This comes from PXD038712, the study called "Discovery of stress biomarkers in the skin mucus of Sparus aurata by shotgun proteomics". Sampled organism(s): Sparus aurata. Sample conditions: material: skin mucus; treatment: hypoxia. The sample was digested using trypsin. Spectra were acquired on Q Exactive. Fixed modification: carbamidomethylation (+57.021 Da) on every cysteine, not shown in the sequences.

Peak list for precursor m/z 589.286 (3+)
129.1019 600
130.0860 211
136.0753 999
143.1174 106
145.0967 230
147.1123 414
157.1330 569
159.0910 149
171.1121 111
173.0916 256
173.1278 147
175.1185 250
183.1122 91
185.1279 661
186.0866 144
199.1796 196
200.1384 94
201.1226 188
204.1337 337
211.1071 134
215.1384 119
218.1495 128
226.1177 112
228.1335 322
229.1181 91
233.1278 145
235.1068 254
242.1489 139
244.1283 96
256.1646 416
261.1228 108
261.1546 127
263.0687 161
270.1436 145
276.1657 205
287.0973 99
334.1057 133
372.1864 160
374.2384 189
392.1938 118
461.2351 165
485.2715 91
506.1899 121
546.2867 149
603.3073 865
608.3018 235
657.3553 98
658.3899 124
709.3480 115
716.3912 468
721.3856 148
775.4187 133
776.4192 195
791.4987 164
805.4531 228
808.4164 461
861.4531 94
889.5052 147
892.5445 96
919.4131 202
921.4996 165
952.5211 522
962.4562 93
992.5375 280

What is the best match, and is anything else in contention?
TAIQTAAM(ox)DMLGGDGIGK [0.95]

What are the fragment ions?
129.1019 (y1-H2O), 130.0860 (y1-NH3), 145.0967 (a2), 147.1123 (y1), 173.0916 (b2), 204.1337 (y2), 226.1177 (int(TAA-H2O)), 228.1335 (int(LGG)), 244.1283 (int(TAA)), 287.0973 (int(GGDG)), 334.1057 (int(AM(ox)D)), 372.1864 (int(QTAA)), 374.2384 (y4), 546.2867 (y6), 603.3073 (y7), 657.3553 (b7), 716.3912 (y8), 919.4131 (b9), 962.4562 (y10)
Probable second peptide in the scan: ALALSLFGGEAK [z=2] - 185.1279 (b2), 218.1495 (y2), 256.1646 (b3), 461.2351 (y5), 608.3018 (y6), 721.3856 (y7), 808.4164 (y8), 921.4996 (y9), 992.5375 (y10)